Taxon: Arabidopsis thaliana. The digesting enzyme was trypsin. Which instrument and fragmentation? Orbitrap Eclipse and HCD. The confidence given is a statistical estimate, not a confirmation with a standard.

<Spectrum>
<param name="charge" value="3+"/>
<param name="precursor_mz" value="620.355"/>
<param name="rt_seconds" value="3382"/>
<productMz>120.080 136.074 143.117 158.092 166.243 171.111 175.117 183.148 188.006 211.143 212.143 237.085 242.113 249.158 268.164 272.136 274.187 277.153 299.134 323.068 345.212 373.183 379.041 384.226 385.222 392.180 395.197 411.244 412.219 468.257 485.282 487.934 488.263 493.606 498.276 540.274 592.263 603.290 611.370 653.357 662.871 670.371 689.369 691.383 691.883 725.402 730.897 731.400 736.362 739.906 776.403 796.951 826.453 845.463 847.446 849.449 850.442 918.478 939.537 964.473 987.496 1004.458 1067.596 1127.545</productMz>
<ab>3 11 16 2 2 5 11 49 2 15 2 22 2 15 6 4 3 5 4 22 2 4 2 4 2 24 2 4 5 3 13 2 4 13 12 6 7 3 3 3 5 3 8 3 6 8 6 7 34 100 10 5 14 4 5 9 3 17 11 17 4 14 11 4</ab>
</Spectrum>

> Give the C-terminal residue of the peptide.
R, arginine.

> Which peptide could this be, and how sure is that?
* AVPIPGSGLQLTNISHVR (firm)

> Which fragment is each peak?
143.117,a2
158.092,y1-NH3
171.111,b2
175.117,y1
242.113,int(PGS)
268.164,b3
274.187,y2
299.134,int(PGSG)
411.244,y3
412.219,int(PGSGL)
498.276,y4
540.274,int(PGSGLQ)
611.370,y5
662.871,y12 2+
691.383,y13 2+
725.402,y6
730.897,y14-H2O 2+
731.400,y14-NH3 2+
739.906,y14 2+
826.453,y7
939.537,y8
1067.596,y9
Another precursor seems to contribute: LYDLPSFTER (2+, m/z 620.81): b2 277.153, b3 392.180, y6 736.362, y7 849.449, y8 964.473